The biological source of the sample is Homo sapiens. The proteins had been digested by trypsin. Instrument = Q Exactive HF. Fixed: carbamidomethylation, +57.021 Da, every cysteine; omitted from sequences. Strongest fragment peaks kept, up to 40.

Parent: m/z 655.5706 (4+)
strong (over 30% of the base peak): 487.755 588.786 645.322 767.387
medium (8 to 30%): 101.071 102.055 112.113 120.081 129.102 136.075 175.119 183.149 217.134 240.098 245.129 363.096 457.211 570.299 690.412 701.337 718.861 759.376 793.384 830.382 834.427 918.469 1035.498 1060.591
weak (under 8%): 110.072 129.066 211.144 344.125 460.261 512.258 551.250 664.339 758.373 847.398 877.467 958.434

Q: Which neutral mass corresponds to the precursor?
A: 2618.253 Da, where the mass equals 4 times (m/z − 1.00728).

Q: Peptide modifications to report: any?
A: No, there is none to report.

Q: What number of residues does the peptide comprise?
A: 22 residues long.

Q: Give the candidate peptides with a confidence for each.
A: IPMDIMEQQPFLSDSKPSDRER
Confidence: very high, 98%
Next best: none close

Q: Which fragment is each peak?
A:
101.071: immonium Q
102.055: immonium E
120.081: immonium F
175.119: y1
183.149: a2
211.144: b2
217.134: internal PF-CO
245.129: internal PF
344.125: internal PMD
457.211: b4
460.261: y3
487.755: y8 2+
570.299: b5
588.786: y10 2+
645.322: y11 2+
701.337: b6
718.861: y12 2+
758.373: y13-H2O 2+
759.376: y6
767.387: y13 2+
830.382: b7
958.434: b8

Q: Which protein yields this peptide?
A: Electrogenic sodium bicarbonate cotransporter 1 (SLC4A4, Q9Y6R1), residues 1047 to 1068.